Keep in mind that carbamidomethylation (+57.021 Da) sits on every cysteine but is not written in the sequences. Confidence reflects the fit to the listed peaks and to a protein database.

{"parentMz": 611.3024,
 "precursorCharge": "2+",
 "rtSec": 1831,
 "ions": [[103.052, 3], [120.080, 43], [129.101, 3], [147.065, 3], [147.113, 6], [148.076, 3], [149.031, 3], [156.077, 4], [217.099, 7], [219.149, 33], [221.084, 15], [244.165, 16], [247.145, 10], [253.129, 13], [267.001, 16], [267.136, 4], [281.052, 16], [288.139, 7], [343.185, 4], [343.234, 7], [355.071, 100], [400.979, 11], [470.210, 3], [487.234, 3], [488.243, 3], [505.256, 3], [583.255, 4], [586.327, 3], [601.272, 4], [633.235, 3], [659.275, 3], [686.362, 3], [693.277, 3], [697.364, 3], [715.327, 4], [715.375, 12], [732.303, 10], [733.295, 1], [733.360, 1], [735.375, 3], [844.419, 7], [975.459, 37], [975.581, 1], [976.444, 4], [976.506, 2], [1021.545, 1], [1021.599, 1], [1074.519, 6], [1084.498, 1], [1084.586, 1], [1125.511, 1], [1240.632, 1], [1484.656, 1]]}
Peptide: FVMEEGWVPK
Assignment confidence: 99%
Modified residues: none
Calculated monoisotopic mass: 1220.5900 Da
Cleavages seen: 8 of 9
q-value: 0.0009
From protein: Ubiquitin carboxyl-terminal hydrolase (LOC101496028, A0A1S2XFT2)
Position in protein: 565-574
Taxon: Cicer arietinum
Order taken from the database: G6-W7
Ion assignments:
147.113  y1
244.165  y2
343.234  y3
586.327  y5
715.375  y6
844.419  y7
975.459  y8
488.243  y8^2+
1074.519  y9
247.145  b2
129.101  y1-18
697.364  y6-18
219.149  a2
120.080  imm F

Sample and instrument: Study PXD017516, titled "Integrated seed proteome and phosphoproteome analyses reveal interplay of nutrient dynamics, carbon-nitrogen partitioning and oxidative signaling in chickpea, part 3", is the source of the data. Sample source (organism): Cicer arietinum. The sample: material: seed; extract: TiO2 phosphopeptide enrichment. Proteolysis: trypsin. The spectra were recorded on TripleTOF 6600.